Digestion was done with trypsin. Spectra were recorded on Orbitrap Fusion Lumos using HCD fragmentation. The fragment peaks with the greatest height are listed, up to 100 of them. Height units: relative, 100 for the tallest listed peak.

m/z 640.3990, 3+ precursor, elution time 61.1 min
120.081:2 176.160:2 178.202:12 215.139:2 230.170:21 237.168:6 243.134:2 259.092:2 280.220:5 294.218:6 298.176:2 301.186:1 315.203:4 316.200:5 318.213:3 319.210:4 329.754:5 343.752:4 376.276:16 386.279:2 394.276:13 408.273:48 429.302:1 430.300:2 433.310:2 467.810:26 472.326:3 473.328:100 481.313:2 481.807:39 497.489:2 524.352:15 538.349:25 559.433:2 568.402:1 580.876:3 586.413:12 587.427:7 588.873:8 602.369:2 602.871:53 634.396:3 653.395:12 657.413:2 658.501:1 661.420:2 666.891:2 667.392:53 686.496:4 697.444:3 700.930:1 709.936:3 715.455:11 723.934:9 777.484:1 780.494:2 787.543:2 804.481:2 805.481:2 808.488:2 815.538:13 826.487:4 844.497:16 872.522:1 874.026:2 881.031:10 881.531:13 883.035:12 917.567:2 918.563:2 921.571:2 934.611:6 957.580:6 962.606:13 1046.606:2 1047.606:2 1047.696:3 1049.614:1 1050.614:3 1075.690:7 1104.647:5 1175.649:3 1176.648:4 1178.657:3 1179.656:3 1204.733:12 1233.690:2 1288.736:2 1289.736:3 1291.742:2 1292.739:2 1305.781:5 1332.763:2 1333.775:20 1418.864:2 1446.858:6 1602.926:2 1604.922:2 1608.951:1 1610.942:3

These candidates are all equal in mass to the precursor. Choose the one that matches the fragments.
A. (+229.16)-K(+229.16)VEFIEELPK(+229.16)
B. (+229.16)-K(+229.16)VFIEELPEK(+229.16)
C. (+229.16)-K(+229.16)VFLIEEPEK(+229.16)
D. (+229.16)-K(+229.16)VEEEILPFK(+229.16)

Answer: A

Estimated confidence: near certain
Matched peaks: F immonium = 120.081; internal-IE-28 = 215.139; tag ion = 230.170; y2^2 = 237.168; internal-IE = 243.134; internal-EE = 259.092; b1^2 = 294.218; b2^2 = 343.752; y1 = 376.276; b3^2 = 408.273; y2 = 473.328; b4^2 = 481.807; b5^2 = 538.349; a1 = 559.433; y3-18 = 568.402; y3 = 586.413; b1 = 587.427; b6^2 = 602.871; p-18^3 = 634.396; a2 = 658.501; y9^2 = 666.891; b7^2 = 667.392; b2 = 686.496; y4-18 = 697.444; y4 = 715.455; b8^2 = 723.934; a3 = 787.543; b3 = 815.538; y5-18 = 826.487; y5 = 844.497; a4 = 934.611; y6 = 957.580; b4 = 962.606; a5 = 1047.696; b5 = 1075.690; y7 = 1104.647; b6 = 1204.733; y8 = 1233.690; a7 = 1305.781; y9 = 1332.763; b7 = 1333.775; a8 = 1418.864; b8 = 1446.858